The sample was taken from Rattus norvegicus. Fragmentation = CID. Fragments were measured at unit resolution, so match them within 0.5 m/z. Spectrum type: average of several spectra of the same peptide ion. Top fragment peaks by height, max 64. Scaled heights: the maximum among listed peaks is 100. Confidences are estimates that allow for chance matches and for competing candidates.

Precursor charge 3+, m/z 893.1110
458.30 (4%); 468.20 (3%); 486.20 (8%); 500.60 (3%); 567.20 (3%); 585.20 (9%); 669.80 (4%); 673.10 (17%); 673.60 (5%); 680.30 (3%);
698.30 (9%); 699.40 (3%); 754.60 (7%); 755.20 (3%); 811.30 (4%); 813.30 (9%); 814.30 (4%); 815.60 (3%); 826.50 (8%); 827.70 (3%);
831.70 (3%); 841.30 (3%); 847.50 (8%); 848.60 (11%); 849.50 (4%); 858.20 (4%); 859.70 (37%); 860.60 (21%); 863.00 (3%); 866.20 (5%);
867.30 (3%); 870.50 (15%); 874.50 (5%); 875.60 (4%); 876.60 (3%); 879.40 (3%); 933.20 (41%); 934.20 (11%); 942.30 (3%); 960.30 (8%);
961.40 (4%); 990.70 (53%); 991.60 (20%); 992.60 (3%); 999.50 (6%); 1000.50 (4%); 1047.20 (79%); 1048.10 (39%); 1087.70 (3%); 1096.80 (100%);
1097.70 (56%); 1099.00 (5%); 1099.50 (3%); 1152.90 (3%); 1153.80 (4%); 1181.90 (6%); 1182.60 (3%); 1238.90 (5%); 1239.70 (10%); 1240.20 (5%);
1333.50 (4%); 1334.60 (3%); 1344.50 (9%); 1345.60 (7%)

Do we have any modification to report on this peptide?
Negative.

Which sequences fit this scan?
AEDGIVLDFPLYPTFPQDFHEVK
P(correct): 99%

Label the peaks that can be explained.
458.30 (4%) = ?; 468.20 (3%) = b5-H2O; 486.20 (8%) = b5; 500.60 (3%) = ?; 567.20 (3%) = ?; 585.20 (9%) = b6; 669.80 (4%) = ?; 673.10 (17%) = y11(2+); 673.60 (5%) = ?; 680.30 (3%) = b7-H2O;
698.30 (9%) = b7; 699.40 (3%) = b7 M+1; 754.60 (7%) = ?; 755.20 (3%) = ?; 811.30 (4%) = ?; 813.30 (9%) = b8; 814.30 (4%) = b8 M+1; 815.60 (3%) = ?; 826.50 (8%) = ?; 827.70 (3%) = ?;
831.70 (3%) = ?; 841.30 (3%) = ?; 847.50 (8%) = ?; 848.60 (11%) = ?; 849.50 (4%) = ?; 858.20 (4%) = ?; 859.70 (37%) = y14(2+); 860.60 (21%) = ?; 863.00 (3%) = ?; 866.20 (5%) = ?;
867.30 (3%) = ?; 870.50 (15%) = ?; 874.50 (5%) = ?; 875.60 (4%) = ?; 876.60 (3%) = ?; 879.40 (3%) = ?; 933.20 (41%) = y15(2+); 934.20 (11%) = ?; 942.30 (3%) = ?; 960.30 (8%) = b9;
961.40 (4%) = b9 M+1; 990.70 (53%) = y16(2+); 991.60 (20%) = ?; 992.60 (3%) = ?; 999.50 (6%) = y8; 1000.50 (4%) = y8 M+1; 1047.20 (79%) = y17(2+); 1048.10 (39%) = ?; 1087.70 (3%) = ?; 1096.80 (100%) = y18(2+);
1097.70 (56%) = ?; 1099.00 (5%) = ?; 1099.50 (3%) = ?; 1152.90 (3%) = ?; 1153.80 (4%) = ?; 1181.90 (6%) = ?; 1182.60 (3%) = ?; 1238.90 (5%) = ?; 1239.70 (10%) = ?; 1240.20 (5%) = ?;
1333.50 (4%) = b12; 1334.60 (3%) = b12 M+1; 1344.50 (9%) = y11; 1345.60 (7%) = y11 M+1

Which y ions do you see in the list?
y8, y11, y14, y15, y16, y17 and y18.

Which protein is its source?
Phenazine biosynthesis-like domain-containing protein (Pbld, Q68G31), residues 115 to 137.